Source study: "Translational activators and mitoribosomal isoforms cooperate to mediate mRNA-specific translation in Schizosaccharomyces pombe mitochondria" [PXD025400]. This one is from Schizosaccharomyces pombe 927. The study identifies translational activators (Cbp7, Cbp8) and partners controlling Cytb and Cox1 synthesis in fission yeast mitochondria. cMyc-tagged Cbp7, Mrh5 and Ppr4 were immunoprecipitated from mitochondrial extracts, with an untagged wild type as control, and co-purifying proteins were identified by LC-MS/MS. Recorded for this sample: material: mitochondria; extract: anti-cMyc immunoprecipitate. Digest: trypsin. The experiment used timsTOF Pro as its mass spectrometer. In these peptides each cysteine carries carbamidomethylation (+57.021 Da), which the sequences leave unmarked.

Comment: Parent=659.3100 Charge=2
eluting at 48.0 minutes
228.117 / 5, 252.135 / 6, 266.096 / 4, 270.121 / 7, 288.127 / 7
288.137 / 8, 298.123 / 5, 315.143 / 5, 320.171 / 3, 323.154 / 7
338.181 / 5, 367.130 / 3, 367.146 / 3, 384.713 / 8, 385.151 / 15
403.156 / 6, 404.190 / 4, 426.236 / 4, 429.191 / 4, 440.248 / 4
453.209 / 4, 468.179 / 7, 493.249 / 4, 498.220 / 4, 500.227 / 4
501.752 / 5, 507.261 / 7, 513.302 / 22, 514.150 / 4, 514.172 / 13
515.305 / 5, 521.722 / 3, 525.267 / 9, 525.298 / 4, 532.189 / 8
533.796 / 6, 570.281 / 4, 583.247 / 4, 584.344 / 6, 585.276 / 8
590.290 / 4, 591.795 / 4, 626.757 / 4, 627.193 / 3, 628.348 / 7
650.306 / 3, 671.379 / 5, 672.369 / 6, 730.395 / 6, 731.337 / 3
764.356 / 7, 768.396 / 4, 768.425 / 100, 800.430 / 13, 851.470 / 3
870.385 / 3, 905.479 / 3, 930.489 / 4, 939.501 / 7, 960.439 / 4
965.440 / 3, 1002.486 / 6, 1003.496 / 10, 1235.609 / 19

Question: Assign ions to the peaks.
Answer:
| m/z | ion |
|---|---|
| 513.302 | y5 |
| 584.344 | y6 +A |
| 671.379 | y7 +S |
| 768.425 | y8 +P |
| 384.713 | y8^2 |
| 1002.486 | y10 +SM(ox) |
| 501.752 | y10^2 |
| 403.156 | b3 +EWS |
| 298.123 | b2-18 |
| 385.151 | b3-18 |
| 532.189 | b4-18 |
| 583.247 | b5-64 |
| 288.137 | a2 |
| 650.306 | precursor-18^2 |
| 525.267 | int. PSAPTA |

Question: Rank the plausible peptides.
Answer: EWSM(ox)PSAPTAPK
How sure: very strong, 99%

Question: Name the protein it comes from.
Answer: ATP synthase subunit H, mitochondrial (atp14, O59673), residues 50 to 61.

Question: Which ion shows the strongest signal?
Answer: For m/z 768.425, the assignment is y8: the last 8 residues (PSAPTAPK), charge 1+.

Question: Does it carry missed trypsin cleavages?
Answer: No site was missed.